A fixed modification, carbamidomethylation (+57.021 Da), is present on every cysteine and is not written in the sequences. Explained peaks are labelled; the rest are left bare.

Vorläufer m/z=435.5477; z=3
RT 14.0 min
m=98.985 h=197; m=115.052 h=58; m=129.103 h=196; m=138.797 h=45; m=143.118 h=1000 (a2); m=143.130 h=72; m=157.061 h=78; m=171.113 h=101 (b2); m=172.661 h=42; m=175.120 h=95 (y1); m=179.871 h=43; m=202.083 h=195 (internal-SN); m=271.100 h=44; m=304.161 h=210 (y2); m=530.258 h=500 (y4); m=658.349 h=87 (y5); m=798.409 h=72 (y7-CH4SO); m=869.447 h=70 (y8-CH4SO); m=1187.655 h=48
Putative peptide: GISNAGM[Oxidation]KPEER
Estimated probability: 0.90
Close rivals: none in contention
Calculated mass: 1303.6190 Da
Error: +1.7 ppm
Matched intensity: 74%
Backbone bonds with an ion: 5 of 11
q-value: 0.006
Source protein: pyridoxal 5'-phosphate synthase (glutamine hydrolyzing) (SMACR_04671, A0A8S8ZUG5)
Position in protein: 288-299
Residues the ladder does not order: G1-I2, S3-M7, P9-E10

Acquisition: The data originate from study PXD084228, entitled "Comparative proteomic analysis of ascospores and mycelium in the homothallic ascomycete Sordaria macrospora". The biological material was derived from Sordaria macrospora. Experimental condition: genotype: wild type; medium: SWG medium. Digestion of the proteins employed trypsin. MS2 spectra: HCD, acquired on Q Exactive HF.